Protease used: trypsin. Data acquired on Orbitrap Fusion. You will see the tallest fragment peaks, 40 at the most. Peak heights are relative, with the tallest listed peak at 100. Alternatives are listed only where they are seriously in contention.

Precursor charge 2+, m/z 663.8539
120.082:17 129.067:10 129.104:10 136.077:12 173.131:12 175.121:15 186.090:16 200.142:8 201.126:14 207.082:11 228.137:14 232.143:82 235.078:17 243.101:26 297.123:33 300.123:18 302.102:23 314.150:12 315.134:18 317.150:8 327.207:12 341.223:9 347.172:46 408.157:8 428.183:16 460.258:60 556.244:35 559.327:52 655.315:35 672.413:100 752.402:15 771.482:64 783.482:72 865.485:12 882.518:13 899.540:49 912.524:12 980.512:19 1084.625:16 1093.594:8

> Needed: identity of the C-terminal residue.
Arginine, i.e. R.

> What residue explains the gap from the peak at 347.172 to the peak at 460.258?
Observed difference: 113.086. Matching residue: leucine or isoleucine (L/I). Residue mass: 113.084.

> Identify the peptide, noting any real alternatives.
[Acetyl]-AEGQQVLVLDGR
How sure: 99%

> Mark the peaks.
175.121 → y1
186.090 → internal GQ
200.142 → internal QV-CO
228.137 → internal QV
232.143 → y2
243.101 → b2
297.123 → internal EGQ-H2O
300.123 → b3
314.150 → internal GQQ
315.134 → internal EGQ
341.223 → internal QVL
347.172 → y3
428.183 → b4
460.258 → y4
556.244 → b5
559.327 → y5
655.315 → b6
672.413 → y6
771.482 → y7
882.518 → y8-NH3
899.540 → y8
1084.625 → y10

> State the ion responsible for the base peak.
m/z 672.413: y6, the last 6 residues (LVLDGR), charge 1+.

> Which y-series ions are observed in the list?
y1, y2, y3, y4, y5, y6, y7, y8 and y10.

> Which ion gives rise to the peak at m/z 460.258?
Peak at m/z 460.258, assigned y4: the last 4 residues (LDGR), charge 1+.